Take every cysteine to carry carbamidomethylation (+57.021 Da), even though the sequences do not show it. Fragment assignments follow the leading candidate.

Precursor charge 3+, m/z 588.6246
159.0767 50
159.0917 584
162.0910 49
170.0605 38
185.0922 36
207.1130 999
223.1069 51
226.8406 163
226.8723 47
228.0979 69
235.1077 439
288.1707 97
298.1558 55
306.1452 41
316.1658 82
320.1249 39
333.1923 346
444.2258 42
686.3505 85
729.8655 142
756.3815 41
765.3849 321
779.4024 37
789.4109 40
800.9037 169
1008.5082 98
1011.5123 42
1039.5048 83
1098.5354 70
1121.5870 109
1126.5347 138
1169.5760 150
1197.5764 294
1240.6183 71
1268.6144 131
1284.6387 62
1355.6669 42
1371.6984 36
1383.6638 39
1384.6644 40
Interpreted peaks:
* 159.0767 = internal AS
* 159.0917 = Imm-W
* 207.1130 = a2
* 223.1069 = y3-NH3(2+)
* 235.1077 = b2
* 306.1452 = b3
* 316.1658 = y2-NH3
* 333.1923 = y2
* 444.2258 = y3-H2O
* 686.3505 = y11(2+)
* 729.8655 = y12(2+)
* 756.3815 = y13-H2O(2+)
* 765.3849 = y13(2+)
* 800.9037 = y14(2+)
* 1008.5082 = y8
* 1121.5870 = y9
* 1371.6984 = y11
Peptide call: YAASSYLTRTSTEWK (confidence 99%)
Formula: C79H118N20O26; Monoisotopic mass: 1762.8526 Da; Precursor error: -0.4 ppm; Order not shown by the fragments: S5-Y6, T8-E13, W14-K15

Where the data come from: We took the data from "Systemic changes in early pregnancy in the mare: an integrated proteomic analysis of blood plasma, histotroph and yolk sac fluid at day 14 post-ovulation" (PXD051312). The specimen is from Equus caballus. The sample: health: non-pregnant; time: day 14 post-ovulation. Peptides were generated by digestion with trypsin. Fragmentation mode: HCD.